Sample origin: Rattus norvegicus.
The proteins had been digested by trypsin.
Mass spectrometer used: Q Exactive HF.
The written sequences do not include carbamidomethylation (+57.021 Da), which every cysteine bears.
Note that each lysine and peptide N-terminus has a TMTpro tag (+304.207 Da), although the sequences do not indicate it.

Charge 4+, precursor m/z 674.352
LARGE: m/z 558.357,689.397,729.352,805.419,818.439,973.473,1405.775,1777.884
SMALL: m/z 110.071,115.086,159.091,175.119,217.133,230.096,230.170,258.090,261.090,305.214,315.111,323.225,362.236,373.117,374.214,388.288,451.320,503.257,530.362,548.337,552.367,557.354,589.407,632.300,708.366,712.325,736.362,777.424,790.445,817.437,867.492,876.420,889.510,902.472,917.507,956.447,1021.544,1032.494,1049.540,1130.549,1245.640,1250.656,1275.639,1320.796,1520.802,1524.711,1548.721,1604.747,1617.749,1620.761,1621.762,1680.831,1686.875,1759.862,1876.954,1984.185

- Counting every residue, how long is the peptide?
  18 amino acid residues.

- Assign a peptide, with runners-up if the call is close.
  GPVMEVPCDKPFPEEQAR
ID confidence: 99%
Other contenders: n/a

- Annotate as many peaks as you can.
  175.119: y1, 374.214: y3, 503.257: y4, 632.300: y5, 729.352: y6, 876.420: y7, 973.473: y8, 1405.775: y9, 1520.802: y10, 1680.831: y11, 1777.884: y12, 1876.954: y13, 362.236: b1, 558.357: b3, 689.397: b4, 818.439: b5, 917.507: b6, 712.325: y6-17, 956.447: y8-17, 1759.862: y12-18, 530.362: a3, 790.445: a5, 889.510: a6, 230.096: PC-28 internal, 258.090: PC internal, 261.090: ME internal, 373.117: PCD internal, 548.337: DK internal, 708.366: CDK internal, 805.419: PCDK internal, 902.472: PCDKP internal, 1049.540: PCDKPF internal, 305.214: intact tag

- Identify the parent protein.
  Calcium/calmodulin-dependent protein kinase kinase 1 (Camkk1, P97756), residues 236 to 253.

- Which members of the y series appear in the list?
  y1, y3, y4, y5, y6, y7, y8, y9, y10, y11, y12 and y13.

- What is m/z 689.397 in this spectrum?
  The annotation at m/z 689.397 is b4, which stands for the first 4 residues (GPVM), charge 1+.

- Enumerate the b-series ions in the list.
  b1, b3, b4, b5 and b6.